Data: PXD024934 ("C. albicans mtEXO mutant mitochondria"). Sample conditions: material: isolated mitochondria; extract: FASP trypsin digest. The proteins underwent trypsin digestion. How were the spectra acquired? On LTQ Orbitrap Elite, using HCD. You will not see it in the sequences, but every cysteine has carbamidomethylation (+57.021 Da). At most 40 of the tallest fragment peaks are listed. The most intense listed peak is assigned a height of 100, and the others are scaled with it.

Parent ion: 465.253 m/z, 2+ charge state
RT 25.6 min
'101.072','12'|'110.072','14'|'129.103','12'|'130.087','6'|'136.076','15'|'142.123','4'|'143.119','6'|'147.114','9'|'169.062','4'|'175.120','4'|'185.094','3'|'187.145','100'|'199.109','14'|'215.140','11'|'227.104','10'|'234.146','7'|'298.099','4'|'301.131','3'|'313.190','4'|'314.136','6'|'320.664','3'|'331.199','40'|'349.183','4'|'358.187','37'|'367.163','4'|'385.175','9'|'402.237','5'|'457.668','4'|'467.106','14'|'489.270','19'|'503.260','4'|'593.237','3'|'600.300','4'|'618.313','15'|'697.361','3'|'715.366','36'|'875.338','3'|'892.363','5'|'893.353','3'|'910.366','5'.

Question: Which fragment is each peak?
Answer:
  129.103 y1-H2O
  130.087 y1-NH3
  147.114 y1
  185.094 int. PS
  187.145 a2
  199.109 int. PE-CO
  215.140 b2
  227.104 int. PE
  234.146 y2
  313.190 y3-H2O
  314.136 int. PES
  331.199 y3
  349.183 y7-H2O 2+
  358.187 y7 2+
  385.175 int. PESA
  402.237 y4
  489.270 y5
  600.300 y6-H2O
  618.313 y6
  697.361 y7-H2O
  715.366 y7

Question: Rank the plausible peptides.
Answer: TLPESAPSK, firm, 99%

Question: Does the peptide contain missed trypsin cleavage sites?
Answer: There are none.